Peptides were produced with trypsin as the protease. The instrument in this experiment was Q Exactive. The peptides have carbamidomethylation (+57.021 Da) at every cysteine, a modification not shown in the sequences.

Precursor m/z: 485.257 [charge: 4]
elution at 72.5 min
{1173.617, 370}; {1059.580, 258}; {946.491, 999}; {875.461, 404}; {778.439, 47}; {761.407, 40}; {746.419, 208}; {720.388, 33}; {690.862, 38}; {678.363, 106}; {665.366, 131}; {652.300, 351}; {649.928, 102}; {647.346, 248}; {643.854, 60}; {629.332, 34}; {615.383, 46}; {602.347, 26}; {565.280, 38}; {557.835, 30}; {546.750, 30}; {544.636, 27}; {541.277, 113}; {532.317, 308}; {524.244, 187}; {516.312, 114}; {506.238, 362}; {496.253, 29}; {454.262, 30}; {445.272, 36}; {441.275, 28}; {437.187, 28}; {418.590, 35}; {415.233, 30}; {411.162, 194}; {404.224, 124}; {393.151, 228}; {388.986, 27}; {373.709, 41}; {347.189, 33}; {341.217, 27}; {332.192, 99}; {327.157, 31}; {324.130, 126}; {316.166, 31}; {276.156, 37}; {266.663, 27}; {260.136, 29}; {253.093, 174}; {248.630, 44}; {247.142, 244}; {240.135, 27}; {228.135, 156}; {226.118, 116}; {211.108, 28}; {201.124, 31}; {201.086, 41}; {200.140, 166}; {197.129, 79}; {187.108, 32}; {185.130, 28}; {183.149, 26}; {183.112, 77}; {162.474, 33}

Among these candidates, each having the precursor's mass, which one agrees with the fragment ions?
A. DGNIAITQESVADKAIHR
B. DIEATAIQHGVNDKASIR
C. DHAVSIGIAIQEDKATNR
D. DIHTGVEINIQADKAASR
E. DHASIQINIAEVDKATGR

DHASIQINIAEVDKATGR, labeled E.

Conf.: 0.99
Fragment matches:
* 404.224 = y4+
* 532.317 = y5+ +K
* 266.663 = y5++
* 647.346 = y6+ +D
* 746.419 = y7+ +V
* 373.709 = y7++
* 875.461 = y8+ +E
* 946.491 = y9+ +A
* 316.166 = y9+++
* 1059.580 = y10+ +I
* 1173.617 = y11+ +N
* 643.854 = y12++ +I
* 253.093 = b2+ +DH
* 324.130 = b3+ +A
* 411.162 = b4+ +S
* 524.244 = b5+ +I
* 652.300 = b6+ +Q
* 629.332 = y6-H2O+
* 393.151 = b4-H2O+
* 506.238 = b5-H2O+
* 496.253 = a5+
* 183.112 = internal-SI-H2O
* 185.130 = internal-IA
* 200.140 = internal-KA
* 201.086 = internal-AE
* 201.124 = internal-SI
* 228.135 = internal-IN
* 341.217 = internal-INI